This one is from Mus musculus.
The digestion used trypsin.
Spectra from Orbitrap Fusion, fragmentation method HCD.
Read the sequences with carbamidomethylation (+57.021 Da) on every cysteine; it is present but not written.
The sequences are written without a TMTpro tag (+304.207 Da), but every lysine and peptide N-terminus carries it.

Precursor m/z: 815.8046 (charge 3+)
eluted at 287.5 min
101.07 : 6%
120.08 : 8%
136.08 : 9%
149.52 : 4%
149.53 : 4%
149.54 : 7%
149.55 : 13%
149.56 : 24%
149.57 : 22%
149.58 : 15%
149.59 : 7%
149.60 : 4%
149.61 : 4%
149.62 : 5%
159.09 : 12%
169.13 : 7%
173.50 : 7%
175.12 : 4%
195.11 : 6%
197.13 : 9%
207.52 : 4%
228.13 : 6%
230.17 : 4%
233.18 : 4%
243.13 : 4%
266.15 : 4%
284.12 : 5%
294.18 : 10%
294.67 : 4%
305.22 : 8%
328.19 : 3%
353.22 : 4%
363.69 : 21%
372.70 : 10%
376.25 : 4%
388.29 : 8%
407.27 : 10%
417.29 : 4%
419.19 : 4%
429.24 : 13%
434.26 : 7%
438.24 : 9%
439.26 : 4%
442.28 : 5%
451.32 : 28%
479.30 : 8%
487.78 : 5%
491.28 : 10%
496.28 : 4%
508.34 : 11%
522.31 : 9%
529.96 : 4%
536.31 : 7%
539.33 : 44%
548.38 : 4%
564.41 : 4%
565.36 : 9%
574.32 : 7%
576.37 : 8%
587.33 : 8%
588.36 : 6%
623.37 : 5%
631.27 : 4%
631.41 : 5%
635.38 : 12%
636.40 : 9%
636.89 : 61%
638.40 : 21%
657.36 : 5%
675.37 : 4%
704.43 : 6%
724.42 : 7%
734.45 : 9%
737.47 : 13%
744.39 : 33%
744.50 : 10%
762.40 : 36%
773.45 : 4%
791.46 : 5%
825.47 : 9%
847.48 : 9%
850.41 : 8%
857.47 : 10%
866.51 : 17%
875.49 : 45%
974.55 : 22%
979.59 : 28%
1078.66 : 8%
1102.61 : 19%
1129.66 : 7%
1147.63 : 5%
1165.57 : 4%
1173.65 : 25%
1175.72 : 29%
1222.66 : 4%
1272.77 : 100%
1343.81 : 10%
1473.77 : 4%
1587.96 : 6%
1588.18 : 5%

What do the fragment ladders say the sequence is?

The precursor ion (m/z 815.8046, charge 3+) has a neutral mass of 2444.392 Da.

y series from the C-terminal end, starting value H2O + H+ (19.018):
y1 175.12: +156.10 = R
y? 442.28: +267.16 = residues left unassigned
y? 539.33: +97.05 = P
y? 638.40: +99.07 = V
y? 737.47: +99.07 = V
y? 866.51: +129.04 = E
y? 979.59: +113.08 = L/I
y? 1078.66: +99.07 = V
y? 1175.72: +97.06 = P
y? 1272.77: +97.05 = P
y? 1343.81: +71.04 = A
What remains between the final y ion and the whole peptide (MH+)? 1101.59 = residues left unassigned

b ladder, read from the N-terminal end, beginning with a proton (1.007):
b1 434.26: +433.25 = E with the terminal +304.21
b2 491.28: +57.02 = G
b4 675.37: +184.09 = a gap, perhaps P + S
b5 762.40: +87.03 = S
b6 875.49: +113.09 = L/I
b7 974.55: +99.06 = V
b8 1102.61: +128.06 = Q
b9 1173.65: +71.04 = A

Result: EG[184.09]SLVQAPPVLEVVP[267.16]R, incomplete where a mass is shown. Mass does not tell L from I, so L stands for either.

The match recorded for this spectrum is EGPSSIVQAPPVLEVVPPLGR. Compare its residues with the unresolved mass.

The gap of 184.09 is PS, calculated 184.085.
The gap of 267.16 is PLG, calculated 267.158.
Calculated mass 2444.396 Da; observed 2444.392 Da.

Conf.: almost certain, 99%
Matched peaks: immonium Q 101.07 | int(PV-CO) 169.13 | y1 175.12 | int(PP) 195.11 | int(PV) 197.13 | int(VQ) 228.13 | int(LE) 243.13 | int(APP) 266.15 | int(PPV) 294.18 | cleaved tag 305.22 | int(EVV) 328.19 | int(PPVL) 407.27 | b1 434.26 | int(PVLE) 439.26 | y4 442.28 | b2 491.28 | y5-NH3 522.31 | int(PPVLE) 536.31 | y5 539.33 | y11^2 588.36 | int(PPVLEV) 635.38 | y12^2 636.89 | y6 638.40 | b4-H2O 657.36 | b4 675.37 | y7 737.47 | b5-H2O 744.39 | b5 762.40 | a6 847.48 | b6-H2O 857.47 | y8 866.51 | b6 875.49 | b7 974.55 | y9 979.59 | y10 1078.66 | b8 1102.61 | b9 1173.65 | y11 1175.72 | y12 1272.77 | y13 1343.81